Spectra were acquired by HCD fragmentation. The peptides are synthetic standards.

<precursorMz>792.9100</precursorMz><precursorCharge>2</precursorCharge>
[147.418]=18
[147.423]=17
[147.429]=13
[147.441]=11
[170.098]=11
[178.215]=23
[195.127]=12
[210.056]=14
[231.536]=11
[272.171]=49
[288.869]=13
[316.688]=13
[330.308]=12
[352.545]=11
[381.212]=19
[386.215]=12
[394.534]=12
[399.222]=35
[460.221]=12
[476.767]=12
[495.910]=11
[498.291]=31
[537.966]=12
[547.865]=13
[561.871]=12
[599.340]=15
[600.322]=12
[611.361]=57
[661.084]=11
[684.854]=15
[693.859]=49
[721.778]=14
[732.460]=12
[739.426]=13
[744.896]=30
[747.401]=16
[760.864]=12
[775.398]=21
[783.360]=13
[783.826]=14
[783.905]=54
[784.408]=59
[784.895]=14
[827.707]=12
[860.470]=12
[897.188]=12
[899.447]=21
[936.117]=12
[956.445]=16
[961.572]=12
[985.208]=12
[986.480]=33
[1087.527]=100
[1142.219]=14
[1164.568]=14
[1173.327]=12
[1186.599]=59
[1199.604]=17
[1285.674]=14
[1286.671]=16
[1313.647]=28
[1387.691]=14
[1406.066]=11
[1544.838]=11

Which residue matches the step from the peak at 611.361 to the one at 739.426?
gap=128.065; residue=glutamine (Q); residue mass=128.059

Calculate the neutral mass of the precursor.
Take the m/z, subtract 1.00728, multiply what remains by 2, and you get 1583.805 Da.

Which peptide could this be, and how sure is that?
PTTVVTSC(cam)QPKNPR 0.99

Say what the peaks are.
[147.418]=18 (?)
[147.423]=17 (?)
[147.429]=13 (?)
[147.441]=11 (?)
[170.098]=11 (?)
[178.215]=23 (?)
[195.127]=12 (?)
[210.056]=14 (?)
[231.536]=11 (?)
[272.171]=49 (y2)
[288.869]=13 (?)
[316.688]=13 (?)
[330.308]=12 (?)
[352.545]=11 (?)
[381.212]=19 (b4-H2O)
[386.215]=12 (y3)
[394.534]=12 (?)
[399.222]=35 (b4)
[460.221]=12 (?)
[476.767]=12 (?)
[495.910]=11 (?)
[498.291]=31 (b5)
[537.966]=12 (?)
[547.865]=13 (?)
[561.871]=12 (?)
[599.340]=15 (b6)
[600.322]=12 (?)
[611.361]=57 (y5)
[661.084]=11 (?)
[684.854]=15 (y12-H2O++)
[693.859]=49 (y12++)
[721.778]=14 (?)
[732.460]=12 (?)
[739.426]=13 (y6)
[744.896]=30 (?)
[747.401]=16 (?)
[760.864]=12 (?)
[775.398]=21 (?)
[783.360]=13 (?)
[783.826]=14 (?)
[783.905]=54 (prec-H2O++)
[784.408]=59 (prec-H2O++ isotope)
[784.895]=14 (?)
[827.707]=12 (?)
[860.470]=12 (?)
[897.188]=12 (?)
[899.447]=21 (y7)
[936.117]=12 (?)
[956.445]=16 (b9-H2O)
[961.572]=12 (?)
[985.208]=12 (?)
[986.480]=33 (y8)
[1087.527]=100 (y9)
[1142.219]=14 (?)
[1164.568]=14 (?)
[1173.327]=12 (?)
[1186.599]=59 (y10)
[1199.604]=17 (b11)
[1285.674]=14 (y11)
[1286.671]=16 (y11 isotope)
[1313.647]=28 (b12)
[1387.691]=14 (?)
[1406.066]=11 (?)
[1544.838]=11 (?)

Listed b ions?
b4, b5, b6, b11 and b12.